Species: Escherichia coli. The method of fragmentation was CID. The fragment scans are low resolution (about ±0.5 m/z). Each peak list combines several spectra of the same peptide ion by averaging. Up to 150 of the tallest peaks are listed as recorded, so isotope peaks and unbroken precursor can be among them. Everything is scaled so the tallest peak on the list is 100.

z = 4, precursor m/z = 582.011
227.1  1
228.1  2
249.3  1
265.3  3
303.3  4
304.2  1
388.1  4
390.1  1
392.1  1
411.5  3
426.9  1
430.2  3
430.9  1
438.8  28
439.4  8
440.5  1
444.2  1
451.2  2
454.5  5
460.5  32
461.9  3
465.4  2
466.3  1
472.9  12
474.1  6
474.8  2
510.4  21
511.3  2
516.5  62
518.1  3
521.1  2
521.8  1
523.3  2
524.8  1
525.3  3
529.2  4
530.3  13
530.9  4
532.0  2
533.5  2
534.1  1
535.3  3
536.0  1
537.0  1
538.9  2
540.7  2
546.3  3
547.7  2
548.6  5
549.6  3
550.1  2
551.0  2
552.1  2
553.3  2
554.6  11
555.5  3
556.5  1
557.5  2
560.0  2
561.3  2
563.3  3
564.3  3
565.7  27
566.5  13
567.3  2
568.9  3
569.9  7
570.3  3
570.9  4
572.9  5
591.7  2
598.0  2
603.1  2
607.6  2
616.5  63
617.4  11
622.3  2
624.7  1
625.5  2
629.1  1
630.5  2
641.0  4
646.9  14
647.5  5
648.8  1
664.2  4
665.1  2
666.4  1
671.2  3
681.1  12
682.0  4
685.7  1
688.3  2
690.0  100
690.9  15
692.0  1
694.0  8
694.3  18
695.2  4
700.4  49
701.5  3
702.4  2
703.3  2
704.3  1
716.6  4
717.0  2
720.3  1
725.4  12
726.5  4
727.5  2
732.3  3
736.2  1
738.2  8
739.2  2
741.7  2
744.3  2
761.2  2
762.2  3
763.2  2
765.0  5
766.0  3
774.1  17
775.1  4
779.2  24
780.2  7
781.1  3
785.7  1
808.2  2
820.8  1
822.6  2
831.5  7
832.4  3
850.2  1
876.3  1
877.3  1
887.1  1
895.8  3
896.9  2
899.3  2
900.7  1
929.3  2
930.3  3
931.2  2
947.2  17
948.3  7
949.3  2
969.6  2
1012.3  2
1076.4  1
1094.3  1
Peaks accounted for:
303.3 y2 +KR
529.2 y4 +PE
472.9 y7++ +YHD
530.3 y8++ +D
565.7 y9++ +A
616.5 y10++ +T
690.0 y11++ +F
460.5 y11+++
725.4 y12++ +A
774.1 y13++ +P
516.5 y13+++
554.6 y14+++ +D
646.9 y16+++ +FE
700.4 y17+++ +C[Carbamidomethyl]
388.1 b3 +INC[Carbamidomethyl]
535.3 b4 +F
664.2 b5 +E
779.2 b6 +D
438.8 b7++ +P
681.1 y11-H2O++
510.4 y13-H2O+++
694.3 y17-H2O+++ or y17-NH3+++
947.2 b8 or b16++
665.1 b5 isotope
780.2 b6 isotope
Proposed sequence: INC[Carbamidomethyl]FEDPAFTADYHDPEKR
Estimated probability: 99%
Modified residues: carbamidomethylation on C3
Intensity explained: 62%
Bond coverage: 13 of 18
Source protein: 2-methylcitrate dehydratase (prpD, P77243)